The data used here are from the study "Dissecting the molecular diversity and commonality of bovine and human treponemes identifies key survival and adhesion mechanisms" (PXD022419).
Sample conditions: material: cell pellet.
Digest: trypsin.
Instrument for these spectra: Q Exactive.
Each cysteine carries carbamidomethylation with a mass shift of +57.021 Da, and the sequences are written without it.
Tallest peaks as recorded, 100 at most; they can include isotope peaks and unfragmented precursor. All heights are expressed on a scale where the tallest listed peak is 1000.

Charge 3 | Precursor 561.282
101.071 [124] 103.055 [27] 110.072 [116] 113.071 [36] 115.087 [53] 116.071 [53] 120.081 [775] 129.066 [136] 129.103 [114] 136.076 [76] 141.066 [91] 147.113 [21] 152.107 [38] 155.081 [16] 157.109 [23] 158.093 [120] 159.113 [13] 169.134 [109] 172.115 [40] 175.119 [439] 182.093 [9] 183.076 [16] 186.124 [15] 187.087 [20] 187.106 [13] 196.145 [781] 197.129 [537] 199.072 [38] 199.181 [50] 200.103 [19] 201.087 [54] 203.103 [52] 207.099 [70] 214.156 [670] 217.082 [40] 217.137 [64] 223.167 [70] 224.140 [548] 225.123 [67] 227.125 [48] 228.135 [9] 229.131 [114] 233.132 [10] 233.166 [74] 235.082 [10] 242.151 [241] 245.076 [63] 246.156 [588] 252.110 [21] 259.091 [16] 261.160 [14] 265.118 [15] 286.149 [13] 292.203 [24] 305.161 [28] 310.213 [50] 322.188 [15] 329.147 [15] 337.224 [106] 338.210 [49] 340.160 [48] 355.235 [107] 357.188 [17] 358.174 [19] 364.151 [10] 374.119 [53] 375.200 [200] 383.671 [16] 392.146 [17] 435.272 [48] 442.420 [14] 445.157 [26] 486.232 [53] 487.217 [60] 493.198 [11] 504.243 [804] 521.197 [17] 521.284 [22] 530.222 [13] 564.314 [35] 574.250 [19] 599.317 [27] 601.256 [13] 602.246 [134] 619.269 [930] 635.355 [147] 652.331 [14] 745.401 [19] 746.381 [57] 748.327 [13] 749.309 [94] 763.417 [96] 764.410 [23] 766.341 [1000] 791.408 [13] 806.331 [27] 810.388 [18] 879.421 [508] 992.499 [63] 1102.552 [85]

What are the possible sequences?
{"VSKDDM(ox)NLQAELFR": "99%"}

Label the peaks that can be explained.
101.071 [imm Q], 120.081 [imm F], 157.109 [y1-H2O], 158.093 [y1-NH3], 159.113 [a2], 175.119 [y1], 187.106 [b2], 305.161 [y2-NH3], 322.188 [y2], 435.272 [y3], 564.314 [y4], 635.355 [y5], 745.401 [y6-H2O], 746.381 [y6-NH3], 763.417 [y6], 806.331 [b7]

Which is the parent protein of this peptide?
Lipoprotein (FUT82_03745, A0A0B7H1G7, Treponema phagedenis), residues 132 to 145.

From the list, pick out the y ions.
y1, y2, y3, y4, y5 and y6.